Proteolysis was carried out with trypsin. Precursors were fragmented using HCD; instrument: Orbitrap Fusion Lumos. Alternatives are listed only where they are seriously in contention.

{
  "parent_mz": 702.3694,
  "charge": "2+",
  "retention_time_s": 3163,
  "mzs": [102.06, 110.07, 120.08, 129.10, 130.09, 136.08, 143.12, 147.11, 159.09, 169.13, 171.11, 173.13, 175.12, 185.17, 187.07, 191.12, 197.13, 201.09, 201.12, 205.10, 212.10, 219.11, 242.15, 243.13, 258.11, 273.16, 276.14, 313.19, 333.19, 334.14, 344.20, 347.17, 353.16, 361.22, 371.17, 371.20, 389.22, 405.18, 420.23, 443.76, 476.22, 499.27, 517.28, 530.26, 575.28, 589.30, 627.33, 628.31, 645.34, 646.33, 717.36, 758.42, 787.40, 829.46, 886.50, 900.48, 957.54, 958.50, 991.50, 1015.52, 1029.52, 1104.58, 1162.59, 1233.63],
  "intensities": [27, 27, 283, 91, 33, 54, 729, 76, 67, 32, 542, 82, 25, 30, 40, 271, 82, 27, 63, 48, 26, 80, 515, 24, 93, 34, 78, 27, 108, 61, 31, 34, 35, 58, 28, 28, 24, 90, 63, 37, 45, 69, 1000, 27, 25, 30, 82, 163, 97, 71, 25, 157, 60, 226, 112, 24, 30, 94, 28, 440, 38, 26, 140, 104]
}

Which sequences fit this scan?
AVAFGEALQPSWK
How sure: confident

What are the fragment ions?
E immonium = 102.06, F immonium = 120.08, y1-H2O = 129.10, y1-NH3 = 130.09, a2 = 143.12, y1 = 147.11, W immonium = 159.09, b2 = 171.11, internal GE = 187.07, internal AF-CO = 191.12, internal EA = 201.09, internal FG = 205.10, internal AF = 219.11, b3 = 242.15, internal GEA = 258.11, internal AFG = 276.14, internal ALQ = 313.19, y2 = 333.19, internal FGE = 334.14, internal PSW-H2O = 353.16, a4 = 361.22, internal PSW = 371.17, internal GEAL = 371.20, b4 = 389.22, internal AFGE = 405.18, y3 = 420.23, y4-H2O = 499.27, y4 = 517.28, b6 = 575.28, y5-H2O = 627.33, b7-H2O = 628.31, y5 = 645.34, b7 = 646.33, y6 = 758.42, y7 = 829.46, y8 = 958.50, y9 = 1015.52, y10 = 1162.59, y11 = 1233.63

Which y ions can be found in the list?
y1, y2, y3, y4, y5, y6, y7, y8, y9, y10 and y11.